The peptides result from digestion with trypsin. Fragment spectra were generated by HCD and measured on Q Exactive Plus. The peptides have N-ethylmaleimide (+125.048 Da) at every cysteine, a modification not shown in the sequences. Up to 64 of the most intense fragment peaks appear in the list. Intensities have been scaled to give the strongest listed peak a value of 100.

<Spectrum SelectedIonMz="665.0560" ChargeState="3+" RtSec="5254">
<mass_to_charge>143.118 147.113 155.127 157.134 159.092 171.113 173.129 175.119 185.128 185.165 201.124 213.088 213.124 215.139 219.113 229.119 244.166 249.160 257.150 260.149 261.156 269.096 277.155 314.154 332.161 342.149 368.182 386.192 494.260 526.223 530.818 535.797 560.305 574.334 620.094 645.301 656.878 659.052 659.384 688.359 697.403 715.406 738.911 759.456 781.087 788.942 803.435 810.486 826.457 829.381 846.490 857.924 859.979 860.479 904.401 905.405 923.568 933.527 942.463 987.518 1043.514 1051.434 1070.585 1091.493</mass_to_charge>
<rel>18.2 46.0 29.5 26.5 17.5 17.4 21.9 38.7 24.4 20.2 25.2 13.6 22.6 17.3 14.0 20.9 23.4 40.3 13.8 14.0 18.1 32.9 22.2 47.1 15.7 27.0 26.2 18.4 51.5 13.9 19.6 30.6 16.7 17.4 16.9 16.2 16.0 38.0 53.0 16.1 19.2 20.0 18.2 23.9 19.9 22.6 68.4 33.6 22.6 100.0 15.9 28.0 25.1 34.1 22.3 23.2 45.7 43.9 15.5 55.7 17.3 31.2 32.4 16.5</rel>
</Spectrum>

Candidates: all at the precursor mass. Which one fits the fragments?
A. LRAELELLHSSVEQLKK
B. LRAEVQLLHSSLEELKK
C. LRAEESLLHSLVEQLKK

B, namely LRAEVQLLHSSLEELKK.

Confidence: high
Assigned peaks: 803.44 (b14(2+)), 659.38 (parent-17(3+)), 147.11 (y1), 923.57 (b8), 933.53 (y8), 659.05 (parent-18(3+)), 860.48 (b15(2+) 13C), 810.49 (b7), 1070.59 (y9), 535.80 (y9(2+)), 859.98 (b15(2+)), 759.46 (y6), 530.82 (b9(2+)), 697.40 (b6), 738.91 (b13(2+)), 574.33 (b10(2+)), 846.49 (y7)